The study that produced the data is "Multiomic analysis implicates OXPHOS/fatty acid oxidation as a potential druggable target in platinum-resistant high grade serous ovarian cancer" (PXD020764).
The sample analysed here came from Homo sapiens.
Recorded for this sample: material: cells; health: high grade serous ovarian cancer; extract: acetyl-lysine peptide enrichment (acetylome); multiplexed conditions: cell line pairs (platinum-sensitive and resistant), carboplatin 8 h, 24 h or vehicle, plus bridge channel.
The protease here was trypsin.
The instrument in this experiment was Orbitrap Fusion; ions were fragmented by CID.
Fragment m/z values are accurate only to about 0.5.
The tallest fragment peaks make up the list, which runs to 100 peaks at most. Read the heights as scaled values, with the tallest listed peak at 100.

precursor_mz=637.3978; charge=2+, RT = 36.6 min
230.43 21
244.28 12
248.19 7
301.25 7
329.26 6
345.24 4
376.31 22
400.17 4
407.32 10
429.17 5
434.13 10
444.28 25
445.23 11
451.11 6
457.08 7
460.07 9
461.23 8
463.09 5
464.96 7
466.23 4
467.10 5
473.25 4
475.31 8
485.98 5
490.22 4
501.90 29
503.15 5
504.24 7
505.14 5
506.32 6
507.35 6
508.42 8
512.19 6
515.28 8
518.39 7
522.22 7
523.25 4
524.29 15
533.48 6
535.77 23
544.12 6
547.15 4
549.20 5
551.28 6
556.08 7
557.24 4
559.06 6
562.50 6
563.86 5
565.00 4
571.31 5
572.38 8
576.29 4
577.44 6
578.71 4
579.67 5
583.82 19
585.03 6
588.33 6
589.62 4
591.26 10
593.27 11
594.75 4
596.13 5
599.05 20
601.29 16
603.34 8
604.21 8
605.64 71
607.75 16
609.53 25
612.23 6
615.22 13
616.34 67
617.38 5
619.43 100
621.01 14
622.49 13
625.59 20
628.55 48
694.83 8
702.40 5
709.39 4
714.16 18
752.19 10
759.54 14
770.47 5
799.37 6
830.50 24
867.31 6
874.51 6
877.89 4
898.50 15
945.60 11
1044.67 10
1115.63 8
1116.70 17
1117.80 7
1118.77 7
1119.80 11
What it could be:
1. [TMT6plex]-VDAGGK[Acetyl]VK[TMT6plex] (probable, 90%)
Modified residues: a TMT 6/10/11-plex tag on the N-terminus, acetylation on K6 and a TMT 6/10/11-plex tag on K8; Formula: C51[13C]8H102N12[15N]2O16; Mass error: +0.2 ppm; Intensity explained: 18%; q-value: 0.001; Source protein: Large ribosomal subunit protein eL6 (RPL6, Q02878); Species: Homo sapiens; Stretches of unproven order: G5-K6
Fragment matches: y1+ (376.31), y2+ (475.31), y4+ (702.40), y5+ (759.54), y6+ (830.50), y7+ (945.60), b1+ (329.26), b2+ (444.28), b3+ (515.28), b4+ (572.38), b6+ (799.37), b7+ (898.50), a1+ (301.25), parent-H2O++ (628.55)